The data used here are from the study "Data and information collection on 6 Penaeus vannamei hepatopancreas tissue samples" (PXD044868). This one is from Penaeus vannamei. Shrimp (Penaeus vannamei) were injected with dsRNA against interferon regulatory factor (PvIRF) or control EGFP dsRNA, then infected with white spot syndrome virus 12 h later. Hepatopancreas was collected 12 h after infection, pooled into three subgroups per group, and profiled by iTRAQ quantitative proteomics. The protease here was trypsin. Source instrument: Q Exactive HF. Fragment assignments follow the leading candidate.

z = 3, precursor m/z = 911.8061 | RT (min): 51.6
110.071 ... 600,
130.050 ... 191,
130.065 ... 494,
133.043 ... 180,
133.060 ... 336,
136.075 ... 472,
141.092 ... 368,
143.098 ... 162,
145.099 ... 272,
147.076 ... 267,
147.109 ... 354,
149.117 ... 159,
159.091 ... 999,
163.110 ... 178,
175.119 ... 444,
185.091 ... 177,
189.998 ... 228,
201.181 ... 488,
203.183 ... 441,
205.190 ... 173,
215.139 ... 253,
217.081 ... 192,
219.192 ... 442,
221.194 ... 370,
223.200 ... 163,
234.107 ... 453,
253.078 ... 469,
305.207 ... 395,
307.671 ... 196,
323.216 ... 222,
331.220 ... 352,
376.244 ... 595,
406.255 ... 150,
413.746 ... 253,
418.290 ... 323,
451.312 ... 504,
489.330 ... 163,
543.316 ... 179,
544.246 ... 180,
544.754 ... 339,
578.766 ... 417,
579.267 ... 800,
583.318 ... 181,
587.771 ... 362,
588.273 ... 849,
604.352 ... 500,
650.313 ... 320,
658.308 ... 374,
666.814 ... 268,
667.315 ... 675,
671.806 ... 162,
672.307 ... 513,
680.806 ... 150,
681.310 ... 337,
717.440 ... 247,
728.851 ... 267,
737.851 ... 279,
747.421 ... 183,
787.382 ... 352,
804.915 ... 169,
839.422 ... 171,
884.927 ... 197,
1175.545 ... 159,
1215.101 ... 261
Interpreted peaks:
133.04	imm(C(cam))
175.12	y1
307.67	y5++
331.22	y2
376.24	b1
413.75	y7++
489.33	b2
747.42	b4
Peptide call: [iTRAQ8plex]-ALEEVGC[Carbamidomethyl]C[Carbamidomethyl]IVGQTADIVPADRR 90%
Calculated mass: 2732.3892 Da
Bond coverage: 7 of 21
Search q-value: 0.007
Organism: Penaeus vannamei
Measured neutral mass: 2732.396 Da